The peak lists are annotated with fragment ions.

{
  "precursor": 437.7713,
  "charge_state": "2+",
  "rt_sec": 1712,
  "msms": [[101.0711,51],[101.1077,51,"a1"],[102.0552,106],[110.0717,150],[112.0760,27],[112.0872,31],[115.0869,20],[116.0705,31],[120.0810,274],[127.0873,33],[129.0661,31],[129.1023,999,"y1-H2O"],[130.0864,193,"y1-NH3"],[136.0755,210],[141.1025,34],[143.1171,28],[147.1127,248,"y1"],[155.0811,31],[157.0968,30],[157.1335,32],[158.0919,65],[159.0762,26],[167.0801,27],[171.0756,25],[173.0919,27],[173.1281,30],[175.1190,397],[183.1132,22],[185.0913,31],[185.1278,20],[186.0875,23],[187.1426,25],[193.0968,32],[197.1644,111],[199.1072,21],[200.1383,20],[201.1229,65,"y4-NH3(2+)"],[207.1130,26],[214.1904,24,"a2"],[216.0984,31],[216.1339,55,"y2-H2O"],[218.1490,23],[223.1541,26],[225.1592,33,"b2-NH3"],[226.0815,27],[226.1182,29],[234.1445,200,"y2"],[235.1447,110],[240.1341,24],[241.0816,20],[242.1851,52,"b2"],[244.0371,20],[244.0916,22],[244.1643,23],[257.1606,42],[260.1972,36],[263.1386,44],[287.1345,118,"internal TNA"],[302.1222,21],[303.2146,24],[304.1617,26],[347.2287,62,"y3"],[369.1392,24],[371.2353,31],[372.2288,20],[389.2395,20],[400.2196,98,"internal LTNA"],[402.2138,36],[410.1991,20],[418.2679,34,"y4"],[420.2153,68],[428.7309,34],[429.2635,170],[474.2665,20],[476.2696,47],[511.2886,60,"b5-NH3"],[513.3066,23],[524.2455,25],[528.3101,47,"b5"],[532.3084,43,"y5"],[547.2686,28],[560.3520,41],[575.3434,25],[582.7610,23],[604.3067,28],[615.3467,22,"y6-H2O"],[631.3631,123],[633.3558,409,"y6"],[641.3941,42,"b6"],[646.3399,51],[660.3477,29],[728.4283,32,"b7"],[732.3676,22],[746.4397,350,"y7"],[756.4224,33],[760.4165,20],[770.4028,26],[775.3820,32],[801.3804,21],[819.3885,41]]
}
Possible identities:
* KLTNALSK (prob. 0.99)
Modified residues: none; Chemical formula: C38H71N11O12; Theoretical neutral mass: 873.5284 Da; Matched intensity: 47%; Cleavages seen: 7 of 7; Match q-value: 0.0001; From protein: Dystrobrevin alpha (Dtna, Q9D2N4); Position in protein: 298-305; Observed mass: 873.528 Da; Stretches of unproven order: none

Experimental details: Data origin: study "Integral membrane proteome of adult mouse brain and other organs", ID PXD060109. The sample originates from Mus musculus. Sample conditions: genotype: wild type; material: bladder; extract: integral membrane fraction (carbonate-extracted); time: adult. The digesting enzyme was trypsin.